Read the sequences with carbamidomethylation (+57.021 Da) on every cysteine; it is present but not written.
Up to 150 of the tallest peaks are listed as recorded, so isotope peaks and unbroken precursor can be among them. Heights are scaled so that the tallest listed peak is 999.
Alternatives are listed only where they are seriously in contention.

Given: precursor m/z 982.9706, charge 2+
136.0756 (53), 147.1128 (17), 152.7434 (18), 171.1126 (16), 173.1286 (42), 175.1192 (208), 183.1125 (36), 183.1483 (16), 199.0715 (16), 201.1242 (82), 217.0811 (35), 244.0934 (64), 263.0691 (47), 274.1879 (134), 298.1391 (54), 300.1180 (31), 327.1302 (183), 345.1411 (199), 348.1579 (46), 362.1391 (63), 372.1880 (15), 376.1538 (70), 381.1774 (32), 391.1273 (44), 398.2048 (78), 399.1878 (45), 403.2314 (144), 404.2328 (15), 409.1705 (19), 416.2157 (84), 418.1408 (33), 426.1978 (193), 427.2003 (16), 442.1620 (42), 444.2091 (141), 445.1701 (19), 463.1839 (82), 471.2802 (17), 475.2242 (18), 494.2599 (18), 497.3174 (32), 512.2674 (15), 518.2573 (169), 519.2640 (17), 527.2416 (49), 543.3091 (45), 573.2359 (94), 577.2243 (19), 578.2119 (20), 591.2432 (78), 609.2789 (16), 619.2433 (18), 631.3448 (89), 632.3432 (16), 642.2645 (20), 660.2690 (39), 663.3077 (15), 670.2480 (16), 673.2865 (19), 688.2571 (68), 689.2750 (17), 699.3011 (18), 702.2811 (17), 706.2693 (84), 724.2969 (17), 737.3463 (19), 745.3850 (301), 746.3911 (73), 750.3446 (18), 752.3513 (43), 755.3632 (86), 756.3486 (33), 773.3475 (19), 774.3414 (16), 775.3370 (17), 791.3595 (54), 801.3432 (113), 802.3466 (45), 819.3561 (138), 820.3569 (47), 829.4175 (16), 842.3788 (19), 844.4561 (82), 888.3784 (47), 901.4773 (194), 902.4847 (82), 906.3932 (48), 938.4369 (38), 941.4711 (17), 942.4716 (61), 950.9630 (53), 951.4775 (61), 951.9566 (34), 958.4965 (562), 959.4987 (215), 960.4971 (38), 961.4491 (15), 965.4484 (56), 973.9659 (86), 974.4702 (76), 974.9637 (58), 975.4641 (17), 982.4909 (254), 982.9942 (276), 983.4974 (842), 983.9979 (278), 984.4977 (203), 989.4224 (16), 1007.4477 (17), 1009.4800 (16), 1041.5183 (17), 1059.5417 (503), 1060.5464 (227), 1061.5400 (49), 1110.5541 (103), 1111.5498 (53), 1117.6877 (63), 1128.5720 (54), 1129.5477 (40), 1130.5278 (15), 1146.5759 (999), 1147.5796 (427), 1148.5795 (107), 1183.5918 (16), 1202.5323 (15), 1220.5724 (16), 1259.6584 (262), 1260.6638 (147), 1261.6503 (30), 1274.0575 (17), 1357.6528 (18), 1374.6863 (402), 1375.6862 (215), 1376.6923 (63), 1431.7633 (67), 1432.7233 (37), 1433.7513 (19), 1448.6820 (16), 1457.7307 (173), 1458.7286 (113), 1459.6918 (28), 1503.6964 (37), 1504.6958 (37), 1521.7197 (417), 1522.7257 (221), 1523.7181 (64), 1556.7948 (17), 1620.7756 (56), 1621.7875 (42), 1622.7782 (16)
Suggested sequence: GADTVM[+15.9949]DLSTGGVNLDEVR 99%
Molecular formula: C79H133N23O33S | Matched intensity: 72% | Bond coverage: 16 of 18 | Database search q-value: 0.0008 | Measured neutral mass: 1963.927 Da | Cleavage: one end was not made by the enzyme
Peak assignments: 1146.5759 is y11, 958.4965 is y9, 1059.5417 is y10, 1147.5796 is y11 13C, 1521.7197 is y14, 1374.6863 is y13, 745.3850 is y6, 1259.6584 is y12, 1060.5464 is y10 13C, 1522.7257 is y14 13C, 959.4987 is y9 13C, 1375.6862 is y13 13C, 175.1192 is y1, 345.1411 is b4, 901.4773 is y8, 426.1978 is b5-H2O, 327.1302 is b4-H2O, 1457.7307 is y14-CH4SO, 518.2573 is y4, 1260.6638 is y12 13C, 403.2314 is y3, 444.2091 is b5, 819.3561 is b8, 274.1879 is y2, 1458.7286 is y14-CH4SO 13C, 801.3432 is b8-H2O, 1148.5795 is y11 13C2, 573.2359 is b6-H2O, 631.3448 is y5, 755.3632 is b8-CH4SO, 973.9659 is precursor-H2O^2, 416.2157 is a5, 706.2693 is b7, 463.1839 is internal DTVM[+15.9949], 201.1242 is internal TV, 902.4847 is y8 13C, 844.4561 is y7, 591.2432 is b6, 974.4702 is precursor-H2O^2 13C, 746.3911 is y6 13C, 376.1538 is internal M[+15.9949]DL, 688.2571 is b7-H2O, 1523.7181 is y14 13C2, 244.0934 is b3, 1376.6923 is y13 13C2, 362.1391 is internal VM[+15.9949]D, 974.9637 is precursor-H2O^2 13C2, 1620.7756 is y15, 1128.5720 is y11-H2O, 791.3595 is a8, 950.9630 is precursor-CH4SO^2, 906.3932 is b9, 888.3784 is b9-H2O, 820.3569 is b8 13C, 263.0691 is internal M[+15.9949]D, 348.1579 is internal TVM[+15.9949], 802.3466 is b8-H2O 13C, 752.3513 is y14-H2O^2, 1621.7875 is y15 13C, 173.1286 is internal TV-CO, 1129.5477 is y11-NH3, 960.4971 is y9 13C2, 1504.6958 is y14-NH3, 1503.6964 is y14-H2O, 183.1125 is internal TV-H2O, 217.0811 is internal DT, 475.2242 is internal VM[+15.9949]DL, 1357.6528 is y13-NH3, 941.4711 is y9-NH3, 1556.7948 is y15-CH4SO, 975.4641 is precursor-H2O^2 13C3, 519.2640 is y4 13C, 1007.4477 is b10, 632.3432 is y5 13C, 1622.7782 is y15 13C2, 427.2003 is b5-H2O 13C, 199.0715 is internal DT-H2O, 989.4224 is b10-H2O, 404.2328 is y3 13C, 1202.5323 is b13-H2O

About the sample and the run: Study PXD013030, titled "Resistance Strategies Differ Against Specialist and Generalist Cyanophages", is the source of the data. Sample conditions: organism: Synechococcus; treatment: cyanophage infection. Enzyme used for proteolysis: trypsin. Spectra from Q Exactive, fragmentation method HCD.